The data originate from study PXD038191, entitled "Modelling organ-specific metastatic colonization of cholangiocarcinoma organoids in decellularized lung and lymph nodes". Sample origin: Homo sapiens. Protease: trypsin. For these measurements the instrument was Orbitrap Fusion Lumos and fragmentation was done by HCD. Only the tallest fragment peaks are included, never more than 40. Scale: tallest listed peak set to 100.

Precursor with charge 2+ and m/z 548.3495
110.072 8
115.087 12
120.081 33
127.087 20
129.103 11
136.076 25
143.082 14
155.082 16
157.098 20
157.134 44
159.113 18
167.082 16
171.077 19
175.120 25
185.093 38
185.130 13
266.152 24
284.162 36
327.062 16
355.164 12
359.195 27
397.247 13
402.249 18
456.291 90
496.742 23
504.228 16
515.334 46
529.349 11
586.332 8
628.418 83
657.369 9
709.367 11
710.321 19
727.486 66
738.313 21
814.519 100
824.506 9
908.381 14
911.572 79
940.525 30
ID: ALPSVLINIR
Conf.: 99%
Also possible: n/a
Modifications: none
Monoisotopic mass: 1094.6812 Da
Bond coverage: 7 of 9
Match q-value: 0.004
Protein: Basement membrane-specific heparan sulfate proteoglycan core protein (HSPG2, P98160)
Organism: Homo sapiens
Neutral mass: 1094.684 Da
Specificity: one end was not made by the enzyme
Marked peaks: y7 at 814.519; y8^2 at 456.291; y5 at 628.418; y8 at 911.572; y6 at 727.486; y4 at 515.334; a2 at 157.134; int PS at 185.093; int PSV at 284.162; y1 at 175.120; int PSV-18 at 266.152; int PS-28 at 157.098; y3 at 402.249; int PS-18 at 167.082; int LPSV at 397.247; b2 at 185.130